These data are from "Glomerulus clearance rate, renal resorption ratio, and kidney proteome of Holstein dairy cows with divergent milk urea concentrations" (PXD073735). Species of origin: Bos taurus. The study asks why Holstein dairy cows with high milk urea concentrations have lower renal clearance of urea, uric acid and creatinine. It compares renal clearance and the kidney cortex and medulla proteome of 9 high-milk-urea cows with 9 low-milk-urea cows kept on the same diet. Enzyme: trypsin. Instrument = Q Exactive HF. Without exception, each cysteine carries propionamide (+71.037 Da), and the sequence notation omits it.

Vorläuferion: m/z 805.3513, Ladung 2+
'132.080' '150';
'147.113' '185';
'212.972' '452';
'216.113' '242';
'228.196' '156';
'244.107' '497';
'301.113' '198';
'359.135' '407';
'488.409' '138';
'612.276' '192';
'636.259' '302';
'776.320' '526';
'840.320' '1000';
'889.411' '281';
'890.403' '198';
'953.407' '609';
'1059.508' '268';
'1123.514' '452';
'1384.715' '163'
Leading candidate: GWDQGLLGM[+15.9949]CEGEK (0.99)
Explained intensity: 77%
Backbone bonds with an ion: 7 of 13
Order not shown by the fragments: G1-W2, G5-L6, G8-M9, C10-E13
Identified fragments: 840.320 [y7] | 953.407 [y8] | 776.320 [y7-CH4SO] | 244.107 [b2] | 1123.514 [y10] | 359.135 [b3] | 636.259 [y5] | 889.411 [y8-CH4SO] | 1059.508 [y10-CH4SO] | 216.113 [a2] | 301.113 [DQG internal] | 147.113 [y1]